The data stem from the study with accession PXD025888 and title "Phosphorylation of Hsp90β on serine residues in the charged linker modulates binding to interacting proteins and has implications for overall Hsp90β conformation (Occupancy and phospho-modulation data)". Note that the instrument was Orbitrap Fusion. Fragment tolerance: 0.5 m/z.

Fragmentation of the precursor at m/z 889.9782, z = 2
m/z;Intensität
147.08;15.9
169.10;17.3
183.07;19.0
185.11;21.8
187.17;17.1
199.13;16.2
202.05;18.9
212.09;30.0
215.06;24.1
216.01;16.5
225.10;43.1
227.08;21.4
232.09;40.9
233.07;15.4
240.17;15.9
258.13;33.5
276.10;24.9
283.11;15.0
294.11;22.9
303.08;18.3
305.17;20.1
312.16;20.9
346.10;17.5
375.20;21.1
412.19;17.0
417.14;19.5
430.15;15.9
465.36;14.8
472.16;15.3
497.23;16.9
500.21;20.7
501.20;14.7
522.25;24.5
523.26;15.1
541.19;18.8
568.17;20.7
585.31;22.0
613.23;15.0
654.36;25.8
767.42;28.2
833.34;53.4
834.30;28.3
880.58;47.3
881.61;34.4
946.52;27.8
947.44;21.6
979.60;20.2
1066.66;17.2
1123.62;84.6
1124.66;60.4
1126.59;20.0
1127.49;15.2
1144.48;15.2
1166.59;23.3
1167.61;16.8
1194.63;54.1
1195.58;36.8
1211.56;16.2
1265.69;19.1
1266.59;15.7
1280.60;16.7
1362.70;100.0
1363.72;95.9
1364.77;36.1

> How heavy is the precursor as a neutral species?
1777.942 Da, found by subtracting 1.00728 from the m/z and multiplying the difference by 2.

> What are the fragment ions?
185.11 y1+ | 412.19 y3+ | 541.19 y4+ | 654.36 y5+ | 767.42 y6+ | 880.58 y7+ | 979.60 y8+ | 1066.66 y9+ | 1123.62 y10+ | 1194.63 y11+ | 1265.69 y12+ | 1362.70 y13+ | 232.09 b2+ | 303.08 b3+ | 417.14 b4+ | 585.31 b6+ | 497.23 b5-NH3+ | 568.17 b6-NH3+ | 881.61 y7+ 13C | 1124.66 y10+ 13C | 1195.58 y11+ 13C | 1266.59 y12+ 13C | 1363.72 y13+ 13C

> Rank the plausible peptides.
  AC[+57.0215]ANPAAGSVILLENLR[+10.0083]: 0.99

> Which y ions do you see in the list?
y1, y3, y4, y5, y6, y7, y8, y9, y10, y11, y12 and y13.